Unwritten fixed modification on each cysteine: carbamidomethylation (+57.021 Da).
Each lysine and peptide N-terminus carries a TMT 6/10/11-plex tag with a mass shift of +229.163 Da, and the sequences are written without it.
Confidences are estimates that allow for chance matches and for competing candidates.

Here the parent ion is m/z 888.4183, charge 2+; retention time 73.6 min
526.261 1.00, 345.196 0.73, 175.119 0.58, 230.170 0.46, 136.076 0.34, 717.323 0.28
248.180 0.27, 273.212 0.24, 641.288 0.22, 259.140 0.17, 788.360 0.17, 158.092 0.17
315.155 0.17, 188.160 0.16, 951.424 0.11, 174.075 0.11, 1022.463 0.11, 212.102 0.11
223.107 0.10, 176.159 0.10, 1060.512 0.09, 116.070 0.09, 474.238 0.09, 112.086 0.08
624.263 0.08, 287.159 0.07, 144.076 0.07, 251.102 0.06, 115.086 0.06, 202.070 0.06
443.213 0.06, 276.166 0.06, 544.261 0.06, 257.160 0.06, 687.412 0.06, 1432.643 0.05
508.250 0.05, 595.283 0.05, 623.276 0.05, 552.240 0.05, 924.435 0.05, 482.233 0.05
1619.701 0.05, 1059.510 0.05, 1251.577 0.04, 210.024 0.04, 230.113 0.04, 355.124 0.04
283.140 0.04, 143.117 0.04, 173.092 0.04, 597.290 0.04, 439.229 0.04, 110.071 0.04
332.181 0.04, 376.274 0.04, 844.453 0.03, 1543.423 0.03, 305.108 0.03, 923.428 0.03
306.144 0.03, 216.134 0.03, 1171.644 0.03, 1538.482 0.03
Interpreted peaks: y1 (175.119), y2 (276.166), y3 (439.229), y4 (526.261), y5 (641.288), y9 (1059.510), b1 (345.196), b2 (474.238), b4 (717.323), b5 (788.360), b6 (951.424), b7 (1022.463), y1-NH3 (158.092), y2-NH3 (259.140), y4-H2O (508.250), y5-H2O (623.276), y5-NH3 (624.263), a6 (923.428), int(SY-CO) (223.107), int(SY) (251.102), int(AYA) (306.144), imm R-NH3 (112.086), imm Y (136.076), whole tag (230.170)
Peptide call: N(+0.98)EQDAYAIN(+0.98)SYTR, 0.99
PTMs: deamidation on N1 and deamidation on N9
Chemical formula: C73[13C]4H115N18[15N]O29
Calculated monoisotopic mass: 1774.8213 Da
Precursor mass error: +0.4 ppm
Share of listed intensity explained: 65%
Bond coverage: 11 of 12
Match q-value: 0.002
From protein: Acetyl-CoA acetyltransferase, mitochondrial (ACAT1, P24752)
Protein positions: 209-221
Taxon: Homo sapiens
Observed mass: 1774.822 Da
Stretches of unproven order: Q3-D4

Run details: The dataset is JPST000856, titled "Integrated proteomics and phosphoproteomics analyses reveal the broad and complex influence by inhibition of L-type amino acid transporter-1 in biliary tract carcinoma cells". Biological source: Homo sapiens. Sample details: strain: KKU-213; material: biliary tract cancer cells; extract: whole proteome. The peptides come from proteins digested with trypsin. These spectra were measured on Q Exactive.